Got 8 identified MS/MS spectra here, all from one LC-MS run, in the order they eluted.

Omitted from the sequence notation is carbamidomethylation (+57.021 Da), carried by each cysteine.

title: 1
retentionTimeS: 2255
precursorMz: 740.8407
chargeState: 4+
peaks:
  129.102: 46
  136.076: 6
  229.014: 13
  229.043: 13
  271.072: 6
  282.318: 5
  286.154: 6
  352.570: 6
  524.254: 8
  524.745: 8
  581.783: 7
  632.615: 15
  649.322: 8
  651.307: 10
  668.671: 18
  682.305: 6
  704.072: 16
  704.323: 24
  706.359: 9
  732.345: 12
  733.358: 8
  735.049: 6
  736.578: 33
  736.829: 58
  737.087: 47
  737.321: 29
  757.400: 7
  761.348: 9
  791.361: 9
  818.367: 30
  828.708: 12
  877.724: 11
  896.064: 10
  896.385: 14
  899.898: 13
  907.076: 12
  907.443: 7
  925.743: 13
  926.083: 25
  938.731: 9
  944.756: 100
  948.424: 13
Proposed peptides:
1. KGGSFGGRSSGSPYGGGYGSGGGSGGYGSRRF 90%
Error: -0.3 ppm | Taxon: Homo sapiens
Peaks accounted for: 136.076 imm. Y; 524.254 b12-H2O++; 524.745 b12-NH3++; 581.783 b13++; 632.615 y20+++; 651.307 y14++; 736.578 precursor-NH3++++; 736.829 precursor-NH3++++ isotope; 737.087 precursor-NH3++++ 2nd isotope; 761.348 y16++; 818.367 y18++; 828.708 y27+++; 877.724 y28+++; 899.898 y19++; 925.743 y30+++; 926.083 y30+++ isotope; 944.756 y31+++; 948.424 y20++

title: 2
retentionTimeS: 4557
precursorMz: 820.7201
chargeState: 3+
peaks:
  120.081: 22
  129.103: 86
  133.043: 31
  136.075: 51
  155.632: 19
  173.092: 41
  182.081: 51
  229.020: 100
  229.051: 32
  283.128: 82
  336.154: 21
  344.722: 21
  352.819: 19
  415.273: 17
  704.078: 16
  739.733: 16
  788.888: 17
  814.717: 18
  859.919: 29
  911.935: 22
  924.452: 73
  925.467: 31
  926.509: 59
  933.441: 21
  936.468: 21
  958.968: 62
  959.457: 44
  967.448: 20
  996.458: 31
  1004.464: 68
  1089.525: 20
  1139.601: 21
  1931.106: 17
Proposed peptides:
1. KIWEQIQPDLHTNDECVATY 90%
Error: -1.7 ppm | Taxon: Homo sapiens
Peaks accounted for: 133.043 imm. C(cam); 136.075 imm. Y; 182.081 y1; 283.128 y2; 336.154 y3-H2O; 814.717 precursor-H2O+++; 859.919 b14++; 924.452 b15++; 926.509 b7; 1004.464 b16++; 1089.525 b18++

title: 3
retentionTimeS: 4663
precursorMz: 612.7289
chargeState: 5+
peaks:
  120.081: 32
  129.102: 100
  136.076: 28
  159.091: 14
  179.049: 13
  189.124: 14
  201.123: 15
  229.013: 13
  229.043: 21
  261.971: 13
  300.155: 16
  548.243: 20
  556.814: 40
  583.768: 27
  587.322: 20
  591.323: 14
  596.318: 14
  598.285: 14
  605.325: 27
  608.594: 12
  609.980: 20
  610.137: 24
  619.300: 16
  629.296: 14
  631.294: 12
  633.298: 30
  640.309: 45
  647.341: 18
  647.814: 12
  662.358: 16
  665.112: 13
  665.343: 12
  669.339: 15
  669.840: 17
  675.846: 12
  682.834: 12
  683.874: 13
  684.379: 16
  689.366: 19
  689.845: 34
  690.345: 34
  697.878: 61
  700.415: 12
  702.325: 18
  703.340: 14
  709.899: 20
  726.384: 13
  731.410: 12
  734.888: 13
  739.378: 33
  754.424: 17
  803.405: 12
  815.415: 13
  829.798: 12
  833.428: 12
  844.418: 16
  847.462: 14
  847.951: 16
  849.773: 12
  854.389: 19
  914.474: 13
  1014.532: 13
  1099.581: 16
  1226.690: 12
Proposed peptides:
1. KCVILRNIDNPALADIYTEHAHQVVVA 90%
Error: +1.9 ppm | Taxon: Homo sapiens
Peaks accounted for: 136.076 imm. Y; 189.124 y2; 300.155 internal-LAD; 556.814 b9++; 605.325 b10-NH3++; 662.358 b11++; 689.366 b12-NH3++; 697.878 b12++; 754.424 b13++; 803.405 b21+++; 833.428 y15++; 847.462 b15++; 1226.690 b10

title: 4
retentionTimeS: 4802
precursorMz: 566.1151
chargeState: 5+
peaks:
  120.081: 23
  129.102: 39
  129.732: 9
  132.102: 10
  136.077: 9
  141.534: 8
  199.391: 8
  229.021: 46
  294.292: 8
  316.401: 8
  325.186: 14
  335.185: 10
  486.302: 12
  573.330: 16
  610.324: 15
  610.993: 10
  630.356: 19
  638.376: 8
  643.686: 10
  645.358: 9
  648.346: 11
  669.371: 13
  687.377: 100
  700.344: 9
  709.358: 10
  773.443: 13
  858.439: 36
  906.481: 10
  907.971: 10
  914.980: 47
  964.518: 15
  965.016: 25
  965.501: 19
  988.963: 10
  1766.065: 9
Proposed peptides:
1. KVLEDSDLKKSDIDEIVLVGGSTRIP 90%
Error: +0.2 ppm | Taxon: Homo sapiens
Peaks accounted for: 335.185 y7-H2O++; 486.302 y4; 573.330 y5; 610.324 b16+++; 630.356 y6; 669.371 y7-H2O; 687.377 y7; 858.439 b15++; 914.980 b16++; 964.518 b17++; 965.016 b17++ isotope

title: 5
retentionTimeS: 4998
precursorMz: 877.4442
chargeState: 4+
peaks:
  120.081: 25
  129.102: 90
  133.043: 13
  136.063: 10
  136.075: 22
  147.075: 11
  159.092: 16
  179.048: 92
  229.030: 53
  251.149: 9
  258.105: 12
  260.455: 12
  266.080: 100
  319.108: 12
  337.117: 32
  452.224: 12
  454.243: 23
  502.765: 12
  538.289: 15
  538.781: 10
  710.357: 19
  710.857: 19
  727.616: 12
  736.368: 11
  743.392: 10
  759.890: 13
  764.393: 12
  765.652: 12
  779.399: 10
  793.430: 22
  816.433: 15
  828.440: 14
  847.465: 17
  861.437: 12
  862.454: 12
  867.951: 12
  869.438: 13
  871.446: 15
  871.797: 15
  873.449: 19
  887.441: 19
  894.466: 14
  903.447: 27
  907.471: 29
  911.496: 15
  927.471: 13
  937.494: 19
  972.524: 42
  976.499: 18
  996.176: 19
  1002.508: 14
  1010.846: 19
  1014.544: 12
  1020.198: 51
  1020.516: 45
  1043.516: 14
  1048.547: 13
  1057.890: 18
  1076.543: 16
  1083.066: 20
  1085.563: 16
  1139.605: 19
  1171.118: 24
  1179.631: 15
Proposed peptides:
1. KWIDIHNPATNEVIGRVPQATKAEMDAAIASC 90%
Error: +0.9 ppm | Taxon: Homo sapiens
Peaks accounted for: 133.043 imm. C(cam); 159.092 imm. W; 179.048 y1; 266.080 y2; 319.108 y3-H2O; 337.117 y3; 454.243 b7++; 502.765 b8++; 538.289 b9++; 710.357 b12++; 710.857 b12++ isotope; 759.890 b13++; 793.430 b6; 816.433 b14++; 847.465 b23+++; 907.471 b7; 972.524 b17++; 996.176 b27+++; 1171.118 b21++

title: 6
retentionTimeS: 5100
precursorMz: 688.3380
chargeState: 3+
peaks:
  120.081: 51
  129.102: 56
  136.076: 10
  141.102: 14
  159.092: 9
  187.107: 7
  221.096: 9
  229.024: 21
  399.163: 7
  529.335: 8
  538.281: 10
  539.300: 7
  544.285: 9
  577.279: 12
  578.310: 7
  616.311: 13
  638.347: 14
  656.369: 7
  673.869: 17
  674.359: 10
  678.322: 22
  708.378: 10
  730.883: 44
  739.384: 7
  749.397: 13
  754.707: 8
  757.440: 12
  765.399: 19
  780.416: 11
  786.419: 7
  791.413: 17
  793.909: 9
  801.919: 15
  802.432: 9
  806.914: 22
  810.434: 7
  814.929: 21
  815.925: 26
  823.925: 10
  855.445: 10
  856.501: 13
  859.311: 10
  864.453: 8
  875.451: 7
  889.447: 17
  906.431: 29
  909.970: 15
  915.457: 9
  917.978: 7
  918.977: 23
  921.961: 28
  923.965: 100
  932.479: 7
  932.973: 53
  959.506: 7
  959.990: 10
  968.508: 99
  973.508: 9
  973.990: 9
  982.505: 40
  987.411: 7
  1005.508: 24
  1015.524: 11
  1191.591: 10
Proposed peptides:
1. KSSILLDVKPWDDETDMA 90%
Error: -0.3 ppm
Peaks accounted for: 159.092 imm. W; 221.096 y2; 529.335 b5; 749.397 b13++; 757.440 b7; 855.445 b15-H2O++; 856.501 b8; 864.453 b15++; 921.961 b16++

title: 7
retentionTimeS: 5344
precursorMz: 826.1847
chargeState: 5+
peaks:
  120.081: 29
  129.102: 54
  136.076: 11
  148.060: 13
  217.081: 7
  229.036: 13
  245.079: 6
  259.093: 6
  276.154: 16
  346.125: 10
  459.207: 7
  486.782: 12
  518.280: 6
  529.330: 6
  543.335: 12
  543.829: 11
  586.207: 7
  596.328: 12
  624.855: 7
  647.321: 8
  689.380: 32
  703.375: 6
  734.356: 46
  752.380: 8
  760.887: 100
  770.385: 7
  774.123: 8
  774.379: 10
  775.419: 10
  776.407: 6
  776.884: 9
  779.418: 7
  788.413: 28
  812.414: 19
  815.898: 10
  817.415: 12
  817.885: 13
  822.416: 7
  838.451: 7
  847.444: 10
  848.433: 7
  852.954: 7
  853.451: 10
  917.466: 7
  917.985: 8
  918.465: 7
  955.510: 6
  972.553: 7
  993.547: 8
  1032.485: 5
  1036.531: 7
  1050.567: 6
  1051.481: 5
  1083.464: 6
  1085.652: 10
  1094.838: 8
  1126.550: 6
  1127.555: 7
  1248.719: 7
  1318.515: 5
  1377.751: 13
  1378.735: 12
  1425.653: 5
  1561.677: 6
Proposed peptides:
1. KRFEIINAIYEPTEEECEWKPDEEDEISEELKE 90%
Error: -0.4 ppm | Taxon: Homo sapiens
Peaks accounted for: 120.081 imm. F; 136.076 imm. Y; 148.060 y1; 276.154 y2; 346.125 internal-SEE; 459.207 internal-EISE; 486.782 b8++; 518.280 y4; 543.335 b9++; 624.855 b10++; 647.321 y5; 689.380 b11++; 734.356 y6; 779.418 b13-H2O++; 847.444 y7; 852.954 b14++; 853.451 b14++ isotope; 917.466 b15++; 972.553 b8; 1032.485 precursor++++; 1085.652 b9; 1126.550 b18++; 1248.719 b10; 1318.515 y21-NH3++; 1377.751 b11; 1561.677 y13

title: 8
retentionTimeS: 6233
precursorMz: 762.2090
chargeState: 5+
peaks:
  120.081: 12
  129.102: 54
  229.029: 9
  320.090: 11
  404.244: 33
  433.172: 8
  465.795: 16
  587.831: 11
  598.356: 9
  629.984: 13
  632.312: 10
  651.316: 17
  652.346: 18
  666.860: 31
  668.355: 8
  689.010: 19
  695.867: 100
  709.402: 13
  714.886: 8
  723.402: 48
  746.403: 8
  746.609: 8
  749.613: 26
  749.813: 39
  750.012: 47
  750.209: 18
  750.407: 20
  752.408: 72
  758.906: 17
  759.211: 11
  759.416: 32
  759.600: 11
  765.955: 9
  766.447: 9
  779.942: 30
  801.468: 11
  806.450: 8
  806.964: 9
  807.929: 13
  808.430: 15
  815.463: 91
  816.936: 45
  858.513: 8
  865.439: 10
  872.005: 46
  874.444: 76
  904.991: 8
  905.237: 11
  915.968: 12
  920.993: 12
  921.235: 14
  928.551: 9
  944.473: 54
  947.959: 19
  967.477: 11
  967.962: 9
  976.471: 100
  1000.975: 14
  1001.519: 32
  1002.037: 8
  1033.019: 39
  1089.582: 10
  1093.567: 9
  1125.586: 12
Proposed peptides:
1. KILQDYKSLQDIIAILGM(+15.99)DELSEEDKLTVSRAR 90%
Error: -1.3 ppm | Taxon: Homo sapiens
Peaks accounted for: 320.090 internal-GM(+15.99)D; 433.172 internal-LGM(+15.99)D; 465.795 y8++; 587.831 y10++; 598.356 b5; 632.312 y16+++; 651.316 y17+++; 652.346 y11++; 666.860 b11++; 689.010 y18+++; 695.867 y12++; 714.886 b12-NH3++; 723.402 b12++; 752.408 y13++; 779.942 b13++; 807.929 y14-H2O++; 808.430 y14-H2O++ isotope; 815.463 b14++; 816.936 y14++; 865.439 y15-H2O++; 872.005 b15++; 874.444 y15++; 928.551 b16++; 944.473 y17-CH4SO++; 947.959 y16++; 967.477 y17-H2O++; 967.962 y17-NH3++; 976.471 y17++; 1033.019 y18++

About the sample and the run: The origin of the sample is Homo sapiens. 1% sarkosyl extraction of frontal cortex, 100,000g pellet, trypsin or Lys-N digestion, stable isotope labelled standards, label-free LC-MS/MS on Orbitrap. Sample conditions: material: frontal cortex; clinical group: Alzheimer's disease. Enzymatic digestion was performed using Lys-N. Fragmentation was carried out by HCD, with Orbitrap Eclipse as the instrument.